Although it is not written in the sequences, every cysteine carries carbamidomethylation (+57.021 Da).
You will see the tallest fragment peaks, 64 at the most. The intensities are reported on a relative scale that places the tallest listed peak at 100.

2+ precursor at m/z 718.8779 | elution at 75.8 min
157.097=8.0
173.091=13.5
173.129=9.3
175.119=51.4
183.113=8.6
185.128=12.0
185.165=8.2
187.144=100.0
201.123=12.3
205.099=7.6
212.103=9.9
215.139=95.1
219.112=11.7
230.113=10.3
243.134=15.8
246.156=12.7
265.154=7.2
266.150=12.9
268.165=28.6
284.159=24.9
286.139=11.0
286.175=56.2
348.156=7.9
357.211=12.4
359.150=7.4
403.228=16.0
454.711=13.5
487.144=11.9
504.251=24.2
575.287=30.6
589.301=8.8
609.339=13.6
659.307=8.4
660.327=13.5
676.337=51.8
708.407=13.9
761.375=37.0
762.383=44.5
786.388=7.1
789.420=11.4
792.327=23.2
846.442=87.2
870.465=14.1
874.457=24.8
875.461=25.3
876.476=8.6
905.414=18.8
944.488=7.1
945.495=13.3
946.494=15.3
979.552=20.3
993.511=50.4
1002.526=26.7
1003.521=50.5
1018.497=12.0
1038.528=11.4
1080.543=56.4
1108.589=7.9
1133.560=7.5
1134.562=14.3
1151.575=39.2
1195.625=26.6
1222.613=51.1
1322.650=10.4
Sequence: TLAASFGLTAGGQSR
Probability: 0.99
PTMs: none
Monoisotopic mass: 1435.7419 Da
Precursor error: -0.5 ppm
Backbone bonds with an ion: 10 of 14
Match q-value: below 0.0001
Measured neutral mass: 1435.741 Da
Stretches of unproven order: T1-L2, G11-S14
Annotated peaks: 173.091 [int TA], 175.119 [y1], 185.128 [int LA], 187.144 [a2], 212.103 [int AAS-H2O], 215.139 [b2], 230.113 [int AAS], 268.165 [b3-H2O], 286.175 [b3], 357.211 [b4], 504.251 [y5], 575.287 [y6], 659.307 [y7-NH3], 676.337 [y7], 789.420 [y8], 846.442 [y9], 993.511 [y10], 1080.543 [y11], 1133.560 [y12-H2O], 1134.562 [y12-NH3], 1151.575 [y12], 1222.613 [y13]
Looks chimeric with: ISTMGAITAADIDR (2+, m/z 717.87): 201.123 [b2], 403.228 [y3], 660.327 [y6], 761.375 [y7], 874.457 [y8], 945.495 [y9], 1002.526 [y10]

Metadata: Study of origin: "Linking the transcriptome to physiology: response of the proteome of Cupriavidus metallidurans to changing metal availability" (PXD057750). The sample originates from Cupriavidus metallidurans CH34. The digesting enzyme was trypsin. Mass spectrometer Orbitrap Exploris 480, fragmentation HCD.